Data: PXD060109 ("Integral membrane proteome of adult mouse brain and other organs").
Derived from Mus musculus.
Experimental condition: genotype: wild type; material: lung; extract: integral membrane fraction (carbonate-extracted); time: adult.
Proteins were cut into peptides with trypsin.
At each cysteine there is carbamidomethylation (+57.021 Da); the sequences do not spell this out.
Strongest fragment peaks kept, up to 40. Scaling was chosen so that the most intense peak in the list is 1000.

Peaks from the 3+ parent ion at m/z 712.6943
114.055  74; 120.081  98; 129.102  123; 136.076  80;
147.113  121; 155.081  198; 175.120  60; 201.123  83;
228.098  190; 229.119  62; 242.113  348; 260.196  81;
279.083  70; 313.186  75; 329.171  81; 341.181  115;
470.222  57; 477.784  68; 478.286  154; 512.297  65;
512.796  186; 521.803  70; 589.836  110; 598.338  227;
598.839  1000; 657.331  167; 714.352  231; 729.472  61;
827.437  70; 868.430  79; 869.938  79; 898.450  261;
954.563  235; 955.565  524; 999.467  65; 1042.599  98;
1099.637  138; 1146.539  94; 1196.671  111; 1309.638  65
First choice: (+42.01)-ANLGSEAEREPLLGPGSPGSR (0.90)
Mods: acetylation on the N-terminus; Mass error: +0.2 ppm; Matched intensity: 30%; Backbone bonds with an ion: 8 of 20; Measured neutral mass: 2135.061 Da; Order not shown by the fragments: S5-L12, P15-S20
Fragment assignments:
175.120  y1
657.331  y7
329.171  y7(2+)
714.352  y8
827.437  y9
869.938  y17(2+)
898.450  y18(2+)
114.055  b1
228.098  b2
341.181  b3
1309.638  b12
313.186  a3
242.113  PGS internal